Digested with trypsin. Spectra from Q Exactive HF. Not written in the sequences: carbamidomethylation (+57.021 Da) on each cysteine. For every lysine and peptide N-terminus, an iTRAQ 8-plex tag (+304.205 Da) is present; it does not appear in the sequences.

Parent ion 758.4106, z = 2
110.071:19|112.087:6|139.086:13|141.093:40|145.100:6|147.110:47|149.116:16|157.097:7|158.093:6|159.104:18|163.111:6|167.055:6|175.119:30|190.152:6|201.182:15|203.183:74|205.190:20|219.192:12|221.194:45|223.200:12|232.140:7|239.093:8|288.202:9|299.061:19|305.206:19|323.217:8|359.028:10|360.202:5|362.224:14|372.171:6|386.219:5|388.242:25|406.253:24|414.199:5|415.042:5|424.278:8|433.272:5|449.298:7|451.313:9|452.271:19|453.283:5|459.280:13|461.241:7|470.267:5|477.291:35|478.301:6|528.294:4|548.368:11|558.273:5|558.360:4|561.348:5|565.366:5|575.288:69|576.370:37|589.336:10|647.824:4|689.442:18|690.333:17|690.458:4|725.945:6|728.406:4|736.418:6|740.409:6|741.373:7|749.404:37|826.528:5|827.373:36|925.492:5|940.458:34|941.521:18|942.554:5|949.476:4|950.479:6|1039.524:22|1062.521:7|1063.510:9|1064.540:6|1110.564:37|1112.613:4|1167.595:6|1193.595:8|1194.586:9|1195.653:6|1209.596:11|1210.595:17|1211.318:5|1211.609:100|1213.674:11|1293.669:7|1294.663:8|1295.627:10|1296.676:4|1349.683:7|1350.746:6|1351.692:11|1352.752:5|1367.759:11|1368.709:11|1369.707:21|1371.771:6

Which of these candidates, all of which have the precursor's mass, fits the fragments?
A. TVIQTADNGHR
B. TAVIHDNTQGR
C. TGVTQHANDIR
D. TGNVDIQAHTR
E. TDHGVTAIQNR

Select B (TAVIHDNTQGR).

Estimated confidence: 0.99
Explained peaks:
110.071: immonium H
112.087: immonium R-NH3
158.093: y1-NH3+
175.119: y1+
232.140: y2+
360.202: y3+
406.253: b1+
414.199: y7++
449.298: a2+
459.280: b2-H2O+
461.241: y4+
477.291: b2+
528.294: b7++
548.368: a3+
558.273: y5-NH3+
558.360: b3-H2O+
575.288: y5+
576.370: b3+
689.442: b4+
749.404: p-H2O++
827.373: y7+
940.458: y8+
941.521: b6+
1039.524: y9+
1110.564: y10+